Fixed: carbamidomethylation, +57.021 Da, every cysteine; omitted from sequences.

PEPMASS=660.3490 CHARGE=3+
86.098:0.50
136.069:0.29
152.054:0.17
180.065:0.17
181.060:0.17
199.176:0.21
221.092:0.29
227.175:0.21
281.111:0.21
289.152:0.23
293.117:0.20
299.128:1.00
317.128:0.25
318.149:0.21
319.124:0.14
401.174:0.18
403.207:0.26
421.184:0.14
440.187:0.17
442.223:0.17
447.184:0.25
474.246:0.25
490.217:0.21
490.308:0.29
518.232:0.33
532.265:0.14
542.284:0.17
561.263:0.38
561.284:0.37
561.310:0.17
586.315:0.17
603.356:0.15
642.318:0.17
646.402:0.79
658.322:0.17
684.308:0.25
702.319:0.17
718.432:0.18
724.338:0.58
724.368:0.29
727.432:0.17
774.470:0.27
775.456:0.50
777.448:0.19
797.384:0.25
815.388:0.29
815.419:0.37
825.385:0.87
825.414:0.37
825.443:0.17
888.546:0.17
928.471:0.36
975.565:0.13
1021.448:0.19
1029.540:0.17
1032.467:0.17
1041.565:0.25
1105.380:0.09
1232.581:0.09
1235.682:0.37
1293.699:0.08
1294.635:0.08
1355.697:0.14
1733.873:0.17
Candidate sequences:
- LIPGYEAPSILTYSANNR (0.90)
PTMs: none
Precursor mass error: +4.6 ppm
Intensity explained: 22%
Protein: Glutamine synthetase (glnA, P94845)
Taxon: Helicobacter pylori
Precursor neutral mass: 1978.025 Da
Peak identities:
825.385	y7
724.338	y6
86.098	L/I immonium
561.284	y5
928.471	b9
403.207	y3
474.246	y4
1041.565	b10
227.175	b2

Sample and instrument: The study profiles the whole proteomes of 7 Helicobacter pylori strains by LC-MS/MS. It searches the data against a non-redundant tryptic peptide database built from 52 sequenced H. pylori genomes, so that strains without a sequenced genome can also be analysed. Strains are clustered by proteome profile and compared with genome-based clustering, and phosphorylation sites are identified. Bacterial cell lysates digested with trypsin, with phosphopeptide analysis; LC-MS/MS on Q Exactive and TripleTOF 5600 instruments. Recorded for this sample: organism: Helicobacter pylori. Protease used: trypsin.